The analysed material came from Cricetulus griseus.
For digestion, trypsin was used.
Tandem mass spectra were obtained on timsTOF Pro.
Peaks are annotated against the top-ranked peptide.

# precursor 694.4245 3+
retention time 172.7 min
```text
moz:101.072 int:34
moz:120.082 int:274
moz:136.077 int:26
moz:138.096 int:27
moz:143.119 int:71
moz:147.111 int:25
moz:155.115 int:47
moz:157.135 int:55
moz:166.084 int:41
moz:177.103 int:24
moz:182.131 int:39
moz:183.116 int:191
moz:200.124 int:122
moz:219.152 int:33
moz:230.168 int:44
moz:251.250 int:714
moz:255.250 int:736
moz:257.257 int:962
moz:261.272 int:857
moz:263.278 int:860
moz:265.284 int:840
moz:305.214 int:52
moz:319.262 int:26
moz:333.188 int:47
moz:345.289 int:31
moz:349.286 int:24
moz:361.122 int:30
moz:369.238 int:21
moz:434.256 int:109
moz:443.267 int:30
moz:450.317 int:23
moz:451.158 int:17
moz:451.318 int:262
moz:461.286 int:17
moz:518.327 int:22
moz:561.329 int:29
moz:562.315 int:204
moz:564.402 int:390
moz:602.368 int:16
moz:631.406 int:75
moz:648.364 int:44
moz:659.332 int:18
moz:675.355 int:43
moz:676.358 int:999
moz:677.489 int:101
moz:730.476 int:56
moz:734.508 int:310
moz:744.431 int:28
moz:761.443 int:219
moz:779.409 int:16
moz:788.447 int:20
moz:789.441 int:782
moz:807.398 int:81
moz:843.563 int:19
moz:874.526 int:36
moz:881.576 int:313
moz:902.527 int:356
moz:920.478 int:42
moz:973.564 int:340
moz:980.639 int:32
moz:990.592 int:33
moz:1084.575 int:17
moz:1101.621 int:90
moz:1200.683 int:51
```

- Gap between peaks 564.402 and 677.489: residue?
  The residue mass of leucine or isoleucine (L/I) is 113.084, which matches the gap of 113.087.

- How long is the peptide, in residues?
  13 residues long.

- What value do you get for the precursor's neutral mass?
  Computed: 2080.252 Da. Method: (m/z − 1.00728) × 3.

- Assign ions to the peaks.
  101.072 (imm. Q), 120.082 (imm. F), 305.214 (whole tag), 434.256 (b1), 451.318 (y1), 562.315 (b2), 564.402 (y2), 648.364 (a3), 659.332 (b3-NH3), 676.358 (b3), 677.489 (y3), 734.508 (y4), 761.443 (a4), 789.441 (b4), 874.526 (a5), 881.576 (y5), 902.527 (b5), 973.564 (b6), 980.639 (y6), 1101.621 (b7), 1200.683 (b8)

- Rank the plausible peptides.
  {"(+304.21)-EQNILAQVFGILK(+304.21)": "99%"}

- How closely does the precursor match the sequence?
  Theoretical m/z 694.4253; mass error -1.2 ppm.